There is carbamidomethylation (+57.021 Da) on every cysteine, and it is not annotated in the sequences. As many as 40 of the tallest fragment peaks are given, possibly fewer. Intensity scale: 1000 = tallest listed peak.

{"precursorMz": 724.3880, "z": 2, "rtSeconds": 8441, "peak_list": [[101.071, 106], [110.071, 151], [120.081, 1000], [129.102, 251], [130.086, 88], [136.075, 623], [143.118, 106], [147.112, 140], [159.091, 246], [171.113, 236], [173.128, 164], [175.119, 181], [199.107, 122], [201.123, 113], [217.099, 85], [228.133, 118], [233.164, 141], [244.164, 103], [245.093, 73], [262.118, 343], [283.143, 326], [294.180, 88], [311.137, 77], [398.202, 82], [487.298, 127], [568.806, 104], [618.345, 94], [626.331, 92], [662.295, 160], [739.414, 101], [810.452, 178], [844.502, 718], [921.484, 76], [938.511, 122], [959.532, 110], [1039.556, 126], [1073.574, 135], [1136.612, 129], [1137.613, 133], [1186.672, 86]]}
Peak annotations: 175.119 (y1 +R), 487.298 (y4 +ALQ), 844.502 (y7 +PFL), 959.532 (y8 +D), 1073.574 (y9 +N), 262.118 (b2 +FN), 245.093 (b2-NH3), 101.071 (immonium Q), 120.081 (immonium F)
Likeliest peptide: FNLNDPFLALQR (confident)
Modified residues: none
Molecular formula: C67H102N18O18
Error: -0.3 ppm
Explained intensity: 37%
Bond coverage: 6 of 11
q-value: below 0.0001
Protein's organism: Mus musculus
Precursor neutral mass: 1446.761 Da

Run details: The biological source of the sample is Mus musculus. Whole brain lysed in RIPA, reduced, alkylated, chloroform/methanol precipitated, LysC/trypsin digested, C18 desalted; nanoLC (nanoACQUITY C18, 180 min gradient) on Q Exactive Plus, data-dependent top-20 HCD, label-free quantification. The sample: material: whole brain; genotype: wild type (Grb2 fl/fl control). The proteins had been digested by trypsin. Instrument: Q Exactive Plus (fragmentation by HCD).